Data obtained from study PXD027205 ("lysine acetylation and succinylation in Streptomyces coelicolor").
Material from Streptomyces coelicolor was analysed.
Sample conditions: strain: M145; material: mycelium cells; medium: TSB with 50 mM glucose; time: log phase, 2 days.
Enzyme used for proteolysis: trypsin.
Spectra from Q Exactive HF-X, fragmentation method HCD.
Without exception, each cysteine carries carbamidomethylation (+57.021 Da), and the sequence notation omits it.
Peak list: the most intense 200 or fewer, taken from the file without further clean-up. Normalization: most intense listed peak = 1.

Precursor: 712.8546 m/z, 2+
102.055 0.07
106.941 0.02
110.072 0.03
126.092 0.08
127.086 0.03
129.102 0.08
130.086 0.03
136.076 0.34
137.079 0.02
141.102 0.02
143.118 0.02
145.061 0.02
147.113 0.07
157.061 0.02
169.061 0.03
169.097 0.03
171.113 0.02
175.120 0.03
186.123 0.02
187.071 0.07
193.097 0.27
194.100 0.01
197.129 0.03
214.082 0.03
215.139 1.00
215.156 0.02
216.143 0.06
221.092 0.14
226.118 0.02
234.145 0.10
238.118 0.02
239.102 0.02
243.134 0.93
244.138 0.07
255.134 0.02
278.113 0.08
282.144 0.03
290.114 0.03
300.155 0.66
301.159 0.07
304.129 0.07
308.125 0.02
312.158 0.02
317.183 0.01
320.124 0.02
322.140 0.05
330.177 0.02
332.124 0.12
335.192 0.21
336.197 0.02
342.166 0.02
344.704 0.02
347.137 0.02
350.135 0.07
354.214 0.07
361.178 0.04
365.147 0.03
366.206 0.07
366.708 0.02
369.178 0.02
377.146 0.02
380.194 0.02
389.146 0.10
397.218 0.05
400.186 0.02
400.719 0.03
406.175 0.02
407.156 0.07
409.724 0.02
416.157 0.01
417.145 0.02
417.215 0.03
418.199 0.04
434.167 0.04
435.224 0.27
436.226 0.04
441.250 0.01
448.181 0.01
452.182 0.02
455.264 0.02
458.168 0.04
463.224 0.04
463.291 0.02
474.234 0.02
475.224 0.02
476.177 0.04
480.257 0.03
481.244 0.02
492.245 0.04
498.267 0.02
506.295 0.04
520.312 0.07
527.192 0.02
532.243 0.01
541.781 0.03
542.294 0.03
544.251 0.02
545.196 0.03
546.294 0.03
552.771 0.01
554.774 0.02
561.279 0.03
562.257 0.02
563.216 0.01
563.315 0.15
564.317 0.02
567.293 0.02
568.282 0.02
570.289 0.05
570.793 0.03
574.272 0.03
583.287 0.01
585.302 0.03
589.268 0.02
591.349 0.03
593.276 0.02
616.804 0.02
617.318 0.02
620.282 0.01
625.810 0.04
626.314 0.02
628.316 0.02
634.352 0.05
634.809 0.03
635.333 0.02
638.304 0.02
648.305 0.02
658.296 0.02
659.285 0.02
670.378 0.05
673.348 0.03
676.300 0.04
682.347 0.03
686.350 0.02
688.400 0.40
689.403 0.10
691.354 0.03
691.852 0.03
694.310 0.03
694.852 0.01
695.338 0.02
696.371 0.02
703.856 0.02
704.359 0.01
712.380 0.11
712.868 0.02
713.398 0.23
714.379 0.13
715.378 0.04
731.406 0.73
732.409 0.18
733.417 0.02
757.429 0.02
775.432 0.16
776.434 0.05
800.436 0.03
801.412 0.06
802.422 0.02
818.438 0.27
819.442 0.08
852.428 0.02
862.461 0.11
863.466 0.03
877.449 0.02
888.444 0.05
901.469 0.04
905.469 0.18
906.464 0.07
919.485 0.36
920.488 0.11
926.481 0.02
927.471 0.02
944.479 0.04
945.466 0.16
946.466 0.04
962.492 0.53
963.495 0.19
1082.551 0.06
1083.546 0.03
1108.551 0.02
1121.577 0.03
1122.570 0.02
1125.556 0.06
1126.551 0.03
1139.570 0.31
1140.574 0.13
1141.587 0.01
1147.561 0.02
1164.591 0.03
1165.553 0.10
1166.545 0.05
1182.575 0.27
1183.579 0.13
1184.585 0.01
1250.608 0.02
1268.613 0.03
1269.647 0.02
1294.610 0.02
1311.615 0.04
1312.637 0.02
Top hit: IEGYGSSPAGK[Carbamyl]TSK
Match confidence: 90%
Mods: carbamylation on K11 | Calculated mass: 1423.6943 Da | Intensity explained: 61% | Cleavages seen: 13 of 13 | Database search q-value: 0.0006 | Protein match: Peptidyl-prolyl cis-trans isomerase (cypH, Q93J09) | Organism: Streptomyces coelicolor | Precursor neutral mass: 1423.695 Da
Ions assigned: 147.11 (y(1)) | 234.15 (y(2)) | 335.19 (y(3)) | 506.30 (y(4)) | 563.32 (y(5)) | 634.35 (y(6)) | 731.41 (y(7)) | 366.21 (y(7)++) | 818.44 (y(8)) | 409.72 (y(8)++) | 905.47 (y(9)) | 962.49 (y(10)) | 1125.56 (y(11)) | 1182.58 (y(12)) | 1311.62 (y(13)) | 243.13 (b(2)) | 300.16 (b(3)) | 694.31 (b(7)) | 129.10 (y(1)-H2O) | 130.09 (y(1)-NH3) | 317.18 (y(3)-H2O) | 546.29 (y(5)-NH3) | 801.41 (y(8)-NH3) | 400.72 (y(8)-H2O++) | 888.44 (y(9)-NH3) | 944.48 (y(10)-H2O) | 945.47 (y(10)-NH3) | 1165.55 (y(12)-NH3) | 282.14 (b(3)-H2O) | 676.30 (b(7)-H2O) | 215.14 (a(2)) | 703.86 (precursor-H2O++) | 141.10 (internal PA-CO) | 145.06 (internal GS) | 169.06 (internal EG-H2O) | 169.10 (internal PA) | 187.07 (internal EG) | 193.10 (internal GY-CO) | 221.09 (internal GY) | 226.12 (internal PAG) | 278.11 (internal GYG) | 290.11 (internal YGS-H2O) | 308.13 (internal YGS) | 330.18 (internal GK[Carbamyl]T) | 332.12 (internal EGY-H2O) | 350.14 (internal EGY) | 365.15 (internal GYGS) | 397.22 (internal PAGK[Carbamyl]) | 407.16 (internal EGYG) | 498.27 (internal PAGK[Carbamyl]T) | 585.30 (internal PAGK[Carbamyl]TS) | 102.06 (immonium E) | 136.08 (immonium Y) | 137.08 (immonium Y isotope) | 194.10 (internal GY-CO isotope) | 216.14 (a(2) isotope) | 244.14 (b(2) isotope) | 301.16 (b(3) isotope) | 336.20 (y(3) isotope) | 366.71 (y(7)++ isotope) | 564.32 (y(5) isotope) | 704.36 (precursor-H2O++ isotope) | 732.41 (y(7) isotope) | 733.42 (y(7) 2nd isotope) | 802.42 (y(8)-NH3 isotope) | 819.44 (y(8) isotope) | 946.47 (y(10)-NH3 isotope) | 963.50 (y(10) isotope) | 1126.55 (y(11) isotope) | 1183.58 (y(12) isotope) | 1184.59 (y(12) 2nd isotope)